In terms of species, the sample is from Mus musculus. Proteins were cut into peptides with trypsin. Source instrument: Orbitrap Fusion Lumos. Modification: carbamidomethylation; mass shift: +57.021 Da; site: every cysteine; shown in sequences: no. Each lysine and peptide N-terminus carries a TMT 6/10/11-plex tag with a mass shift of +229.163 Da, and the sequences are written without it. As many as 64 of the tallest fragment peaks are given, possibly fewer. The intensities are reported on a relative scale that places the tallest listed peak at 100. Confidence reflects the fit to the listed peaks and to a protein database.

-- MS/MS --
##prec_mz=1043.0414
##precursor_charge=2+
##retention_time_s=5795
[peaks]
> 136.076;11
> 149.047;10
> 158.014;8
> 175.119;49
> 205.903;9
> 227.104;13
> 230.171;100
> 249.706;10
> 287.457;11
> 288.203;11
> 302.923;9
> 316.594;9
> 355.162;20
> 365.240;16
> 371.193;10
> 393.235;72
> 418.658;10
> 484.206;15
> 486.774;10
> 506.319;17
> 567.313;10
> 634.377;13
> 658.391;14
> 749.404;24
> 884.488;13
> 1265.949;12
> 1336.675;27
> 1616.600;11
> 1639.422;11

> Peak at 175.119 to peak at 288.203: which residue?
For a gap of 113.084, the match is leucine or isoleucine (L/I), with residue mass 113.084.

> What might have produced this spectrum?
  YIQDSTTYPEQELLR, probability 99%

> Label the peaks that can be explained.
intact tag: 230.171
b1: 393.235
y1: 175.119
y11: 1336.675
b4: 749.404
int PEQ: 355.162
b2: 506.319
a1: 365.240
int PEQE: 484.206
y5: 658.391
y7: 884.488
int PE: 227.104
b3: 634.377
y2: 288.203
Imm-Y: 136.076
int QEL: 371.193

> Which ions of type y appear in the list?
y1, y2, y5, y7 and y11.

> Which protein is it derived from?
Small G protein signaling modulator 1 (Sgsm1, Q8BPQ7), residues 542 to 556.